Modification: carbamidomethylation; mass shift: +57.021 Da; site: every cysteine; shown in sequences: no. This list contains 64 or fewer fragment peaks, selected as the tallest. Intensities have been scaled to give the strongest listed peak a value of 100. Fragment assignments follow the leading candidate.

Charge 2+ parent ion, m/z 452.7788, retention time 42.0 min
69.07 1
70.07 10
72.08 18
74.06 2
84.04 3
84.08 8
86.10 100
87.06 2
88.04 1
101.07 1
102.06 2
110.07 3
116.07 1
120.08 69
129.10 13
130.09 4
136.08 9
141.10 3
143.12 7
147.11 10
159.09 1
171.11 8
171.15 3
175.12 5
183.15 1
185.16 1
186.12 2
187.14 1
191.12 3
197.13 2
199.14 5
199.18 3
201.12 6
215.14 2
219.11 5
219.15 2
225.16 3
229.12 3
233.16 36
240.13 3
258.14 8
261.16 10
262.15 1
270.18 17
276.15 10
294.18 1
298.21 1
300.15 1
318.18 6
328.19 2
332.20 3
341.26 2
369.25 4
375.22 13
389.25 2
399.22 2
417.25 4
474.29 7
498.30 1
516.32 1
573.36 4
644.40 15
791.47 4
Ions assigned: {"72.08": "Imm-V", "84.04": "Imm-E-H2O", "84.08": "Imm-K-NH3", "86.10": "Imm-L/I", "102.06": "Imm-E", "120.08": "Imm-F", "129.10": "y1-H2O", "130.09": "y1-NH3", "143.12": "int(AV-CO)", "147.11": "y1", "171.11": "int(AV)", "171.15": "int(VV-CO)", "191.12": "int(FA-CO)", "199.14": "int(VV)", "201.12": "int(VE-CO)", "219.11": "int(FA)", "229.12": "int(VE)", "233.16": "a2", "258.14": "y2-H2O", "261.16": "b2", "270.18": "int(AVV)", "276.15": "y2", "298.21": "int(VVV)", "318.18": "int(FAV)", "328.19": "int(VVE)", "332.20": "b3", "369.25": "int(AVVV)", "375.22": "y3", "417.25": "int(FAVV)", "474.29": "y4", "573.36": "y5", "644.40": "y6", "791.47": "y7"}
Best hit: LFAVVVEK 99%
Elemental formula: C44H73N9O11; Calculated monoisotopic mass: 903.5430 Da; Mass error: +0.1 ppm; Explained intensity: 86%; From protein: Exportin-1 (PTTT1_LOCUS33300, A0A8J9X6S1); Neutral mass: 903.543 Da

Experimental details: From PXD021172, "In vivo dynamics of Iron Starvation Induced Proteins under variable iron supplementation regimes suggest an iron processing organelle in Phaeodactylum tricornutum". The sample was prepared from Phaeodactylum tricornutum. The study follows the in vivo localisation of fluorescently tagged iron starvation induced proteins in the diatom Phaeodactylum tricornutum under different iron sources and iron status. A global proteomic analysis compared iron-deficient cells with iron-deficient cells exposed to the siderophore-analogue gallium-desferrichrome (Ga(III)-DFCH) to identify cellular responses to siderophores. Recorded for this sample: material: cells. Protein cleavage by trypsin. The experiment used Q Exactive Plus as its mass spectrometer.